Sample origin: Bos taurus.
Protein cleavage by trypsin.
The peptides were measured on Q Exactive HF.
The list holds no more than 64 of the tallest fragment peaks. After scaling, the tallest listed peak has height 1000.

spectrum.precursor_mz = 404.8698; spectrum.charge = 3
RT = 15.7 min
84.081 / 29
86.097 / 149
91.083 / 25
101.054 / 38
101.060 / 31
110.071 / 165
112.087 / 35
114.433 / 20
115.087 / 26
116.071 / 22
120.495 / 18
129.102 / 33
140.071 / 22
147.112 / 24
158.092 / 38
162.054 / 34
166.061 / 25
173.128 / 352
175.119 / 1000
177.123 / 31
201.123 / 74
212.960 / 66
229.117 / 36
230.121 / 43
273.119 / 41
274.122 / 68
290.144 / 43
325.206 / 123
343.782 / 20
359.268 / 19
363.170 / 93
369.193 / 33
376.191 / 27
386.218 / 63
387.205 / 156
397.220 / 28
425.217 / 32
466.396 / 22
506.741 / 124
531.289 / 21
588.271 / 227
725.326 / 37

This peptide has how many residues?
11 residues in total.

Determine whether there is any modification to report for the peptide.
No modification to report.

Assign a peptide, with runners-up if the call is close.
- SLSTVHPDNSR 98%

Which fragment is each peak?
86.10: immonium L/I | 110.07: immonium H | 112.09: immonium R-NH3 | 158.09: y1-NH3+ | 173.13: a2+ | 175.12: y1+ | 201.12: b2+ | 363.17: y6++ | 376.19: y3+ | 506.74: y9++ | 588.27: y5+ | 725.33: y6+